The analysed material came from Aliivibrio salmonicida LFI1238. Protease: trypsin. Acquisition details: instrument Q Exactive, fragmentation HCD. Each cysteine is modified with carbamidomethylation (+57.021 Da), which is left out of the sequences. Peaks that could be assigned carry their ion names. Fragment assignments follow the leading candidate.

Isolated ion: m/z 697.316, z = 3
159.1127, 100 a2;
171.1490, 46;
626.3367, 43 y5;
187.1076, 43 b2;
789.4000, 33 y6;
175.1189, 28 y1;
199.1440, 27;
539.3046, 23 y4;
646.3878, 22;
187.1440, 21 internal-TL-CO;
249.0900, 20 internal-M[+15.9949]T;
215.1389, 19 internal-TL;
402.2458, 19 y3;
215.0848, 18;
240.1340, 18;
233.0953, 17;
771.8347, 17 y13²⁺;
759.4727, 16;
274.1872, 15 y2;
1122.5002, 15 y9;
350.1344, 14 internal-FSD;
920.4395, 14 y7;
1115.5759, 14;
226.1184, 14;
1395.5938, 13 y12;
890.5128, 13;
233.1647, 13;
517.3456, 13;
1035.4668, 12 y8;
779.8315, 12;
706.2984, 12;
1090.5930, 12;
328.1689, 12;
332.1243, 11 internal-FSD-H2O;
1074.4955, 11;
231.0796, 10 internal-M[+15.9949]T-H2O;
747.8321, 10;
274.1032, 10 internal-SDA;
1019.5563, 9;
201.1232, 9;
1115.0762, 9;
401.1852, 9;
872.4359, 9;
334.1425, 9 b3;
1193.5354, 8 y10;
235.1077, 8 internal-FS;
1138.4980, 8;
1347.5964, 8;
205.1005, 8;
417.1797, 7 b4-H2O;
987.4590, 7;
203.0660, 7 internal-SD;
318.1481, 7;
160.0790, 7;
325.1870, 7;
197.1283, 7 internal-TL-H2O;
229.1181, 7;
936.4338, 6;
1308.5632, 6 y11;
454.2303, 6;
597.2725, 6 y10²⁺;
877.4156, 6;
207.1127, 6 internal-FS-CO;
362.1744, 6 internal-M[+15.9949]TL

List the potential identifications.
SVM[+15.9949]TLFSDASDMYSHQVR 0.99
Likely also present: VVVEKPQVEVKDEDVAEMLETLRK [z=4] - b2 at 199.1440, y4 at 517.3456, y5 at 646.3878, y6 at 759.4727, y7 at 890.5128, y8 at 1019.5563, y9 at 1090.5930